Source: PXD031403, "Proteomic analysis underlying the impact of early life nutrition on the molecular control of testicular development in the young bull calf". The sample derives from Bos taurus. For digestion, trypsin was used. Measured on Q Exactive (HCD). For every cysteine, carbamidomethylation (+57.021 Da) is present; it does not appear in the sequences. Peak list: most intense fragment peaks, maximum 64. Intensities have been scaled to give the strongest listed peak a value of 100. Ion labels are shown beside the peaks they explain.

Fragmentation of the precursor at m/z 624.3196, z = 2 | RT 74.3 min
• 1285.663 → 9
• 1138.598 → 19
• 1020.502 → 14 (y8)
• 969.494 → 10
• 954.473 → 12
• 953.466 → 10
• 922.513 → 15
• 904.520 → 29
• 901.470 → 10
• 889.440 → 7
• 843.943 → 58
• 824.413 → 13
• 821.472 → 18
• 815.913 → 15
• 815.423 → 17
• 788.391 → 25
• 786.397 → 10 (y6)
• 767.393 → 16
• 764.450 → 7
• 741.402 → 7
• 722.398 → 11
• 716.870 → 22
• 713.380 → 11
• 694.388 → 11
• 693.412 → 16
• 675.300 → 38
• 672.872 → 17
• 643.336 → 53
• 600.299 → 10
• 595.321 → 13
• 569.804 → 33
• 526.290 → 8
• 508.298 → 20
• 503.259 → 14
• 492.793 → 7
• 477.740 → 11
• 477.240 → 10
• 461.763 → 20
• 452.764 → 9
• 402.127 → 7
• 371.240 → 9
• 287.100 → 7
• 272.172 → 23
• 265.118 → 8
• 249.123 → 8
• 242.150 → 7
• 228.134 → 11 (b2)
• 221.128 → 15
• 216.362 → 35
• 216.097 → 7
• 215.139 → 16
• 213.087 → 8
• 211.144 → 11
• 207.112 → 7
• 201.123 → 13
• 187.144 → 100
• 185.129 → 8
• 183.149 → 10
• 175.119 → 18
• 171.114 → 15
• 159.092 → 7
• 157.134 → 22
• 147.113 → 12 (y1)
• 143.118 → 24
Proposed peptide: INSFYTFEVK (probable)
Molecular formula: C60H86N12O17; Share of listed intensity explained: 4%; Bonds covered: 3 of 9; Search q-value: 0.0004; Protein match: Probable glutathione peroxidase 8 (GPX8, Q2NL01); Neutral mass: 1246.625 Da; Stretches of unproven order: I1-N2, S3-F4, Y5-V9
Looks chimeric with: KQEVDLQQLIGDAQER/3 at m/z 623.99, with y1 175.119, y4 503.259, b5 600.299, b6 713.380, y7 788.391, y8 901.470, b8 969.494